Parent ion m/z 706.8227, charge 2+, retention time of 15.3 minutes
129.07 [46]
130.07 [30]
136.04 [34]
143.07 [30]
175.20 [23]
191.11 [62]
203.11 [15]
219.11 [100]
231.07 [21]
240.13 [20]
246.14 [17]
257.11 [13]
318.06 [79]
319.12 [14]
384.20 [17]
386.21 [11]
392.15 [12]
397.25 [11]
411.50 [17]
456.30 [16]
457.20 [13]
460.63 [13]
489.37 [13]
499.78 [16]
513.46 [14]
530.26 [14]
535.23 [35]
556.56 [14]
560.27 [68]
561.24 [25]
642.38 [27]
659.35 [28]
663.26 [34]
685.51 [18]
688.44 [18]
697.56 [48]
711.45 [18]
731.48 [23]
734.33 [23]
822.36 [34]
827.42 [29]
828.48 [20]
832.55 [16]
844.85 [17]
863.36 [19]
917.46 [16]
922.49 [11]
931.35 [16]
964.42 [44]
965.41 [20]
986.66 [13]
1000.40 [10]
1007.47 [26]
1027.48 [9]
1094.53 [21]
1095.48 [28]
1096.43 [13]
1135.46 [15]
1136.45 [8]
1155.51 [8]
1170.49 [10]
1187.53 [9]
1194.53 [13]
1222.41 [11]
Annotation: 191.11 [y2]; 219.11 [b2]; 318.06 [b3]; 535.23 [y5]; 663.26 [y6]; 697.56 [parent-H2O++]; 734.33 [y7]; 863.36 [y8]; 964.42 [y9]; 965.41 [y9 isotope]; 1095.48 [y10]; 1096.43 [y10 isotope]; 1135.46 [b10]; 1136.45 [b10 isotope]; 1194.53 [y11]; 1222.41 [b11]
Top candidate: SMVMTEAQKESTA (firm, 99%)
Modifications: none | Theoretical neutral mass: 1411.6323 Da | Share of listed intensity explained: 37% | Bonds covered: 9 of 12 | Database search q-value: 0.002 | Order taken from the database: S1-M2, K9-E10, T12-A13

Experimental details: Peptides were produced with trypsin as the protease. The instrument was Orbitrap Fusion, and the fragmentation method was HCD. Fragments were measured at unit resolution, so match them within 0.5 m/z.